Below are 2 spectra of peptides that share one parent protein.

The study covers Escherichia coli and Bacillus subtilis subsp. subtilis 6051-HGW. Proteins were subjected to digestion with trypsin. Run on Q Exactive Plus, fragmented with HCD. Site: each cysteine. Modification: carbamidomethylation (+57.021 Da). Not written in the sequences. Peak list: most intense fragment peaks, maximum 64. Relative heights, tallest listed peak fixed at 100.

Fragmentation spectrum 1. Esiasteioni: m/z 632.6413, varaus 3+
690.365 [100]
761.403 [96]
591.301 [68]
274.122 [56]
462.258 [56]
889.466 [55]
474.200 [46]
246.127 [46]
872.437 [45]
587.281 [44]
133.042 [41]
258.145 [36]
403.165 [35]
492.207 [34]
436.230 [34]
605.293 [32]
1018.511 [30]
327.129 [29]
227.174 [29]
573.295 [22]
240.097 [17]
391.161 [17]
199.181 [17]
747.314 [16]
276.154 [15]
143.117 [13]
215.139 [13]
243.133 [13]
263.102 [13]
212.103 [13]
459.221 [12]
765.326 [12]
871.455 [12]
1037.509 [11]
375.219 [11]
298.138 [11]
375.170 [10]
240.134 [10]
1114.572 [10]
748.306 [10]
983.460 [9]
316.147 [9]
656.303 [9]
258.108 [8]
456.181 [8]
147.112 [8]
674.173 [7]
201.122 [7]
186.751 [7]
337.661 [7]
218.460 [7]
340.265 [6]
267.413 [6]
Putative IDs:
1) FDQTICLEQAVESVEK | very high
Labelled peaks: 133.042 = immonium C(cam), 147.112 = y1, 215.139 = internal TI, 240.097 = internal EQ-H2O, 243.133 = internal LE, 246.127 = internal IC-CO, 258.108 = internal EQ, 258.145 = y2-H2O, 263.102 = b2, 274.122 = internal IC, 276.154 = y2, 298.138 = internal VES-H2O, 316.147 = internal VES, 375.170 = internal TIC, 375.219 = y3, 391.161 = b3, 403.165 = internal CLE, 436.230 = y8-H2O 2+, 462.258 = y4, 474.200 = b4-H2O, 492.207 = b4, 573.295 = y5-H2O, 587.281 = b5-H2O, 591.301 = y5, 605.293 = b5, 690.365 = y6, 747.314 = b6-H2O, 748.306 = b6-NH3, 761.403 = y7, 765.326 = b6, 871.455 = y8-H2O, 872.437 = y8-NH3, 889.466 = y8, 1018.511 = y9, 1114.572 = y10-NH3

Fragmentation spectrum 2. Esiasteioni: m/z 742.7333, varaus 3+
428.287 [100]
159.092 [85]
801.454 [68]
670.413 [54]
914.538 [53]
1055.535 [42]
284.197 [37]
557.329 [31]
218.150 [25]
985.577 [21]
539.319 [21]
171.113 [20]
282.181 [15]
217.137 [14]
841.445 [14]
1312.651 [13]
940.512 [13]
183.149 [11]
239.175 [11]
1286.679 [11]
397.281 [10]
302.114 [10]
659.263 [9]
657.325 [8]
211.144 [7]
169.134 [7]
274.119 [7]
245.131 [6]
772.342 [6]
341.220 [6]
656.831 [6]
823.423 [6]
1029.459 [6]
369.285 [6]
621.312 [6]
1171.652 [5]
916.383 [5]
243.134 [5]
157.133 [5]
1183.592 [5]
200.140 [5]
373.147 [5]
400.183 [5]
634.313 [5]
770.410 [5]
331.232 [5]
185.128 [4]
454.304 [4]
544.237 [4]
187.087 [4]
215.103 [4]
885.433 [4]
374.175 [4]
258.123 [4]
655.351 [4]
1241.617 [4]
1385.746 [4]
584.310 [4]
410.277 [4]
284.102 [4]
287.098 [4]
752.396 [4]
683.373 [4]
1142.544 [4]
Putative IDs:
1) VAILGGGDSAVDWALMLEPIAK | very high
Labelled peaks: 157.133 = internal AI-CO, 159.092 = immonium W, 171.113 = b2, 183.149 = internal PI-CO, 185.128 = internal AI, 200.140 = y2-H2O, 211.144 = internal PI, 215.103 = internal VD, 217.137 = internal LM-CO, 218.150 = y2, 243.134 = internal LE, 245.131 = internal LM, 258.123 = internal WA, 274.119 = internal DW-CO, 282.181 = internal PIA, 284.197 = b3, 287.098 = internal GGGD, 302.114 = internal DW, 331.232 = y3, 341.220 = internal ILGG, 369.285 = a4, 374.175 = internal MLE, 397.281 = b4, 410.277 = y4-H2O, 428.287 = y4, 454.304 = b5, 539.319 = y5-H2O, 557.329 = y5, 670.413 = y6, 683.373 = b8, 752.396 = b9-H2O, 770.410 = b9, 801.454 = y7, 823.423 = b10-H2O, 841.445 = b10, 914.538 = y8, 940.512 = b11, 985.577 = y9, 1055.535 = b12, 1171.652 = y10, 1241.617 = b13, 1286.679 = y11, 1312.651 = b14, 1385.746 = y12

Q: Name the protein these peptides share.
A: Ferredoxin--NADP reductase 2 (yumC, O05268, Bacillus subtilis).

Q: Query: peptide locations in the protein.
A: FDQTICLEQAVESVEK (80-95), VAILGGGDSAVDWALMLEPIAK (157-178).

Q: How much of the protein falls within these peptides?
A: 11% of the sequence (38 out of 332 residues).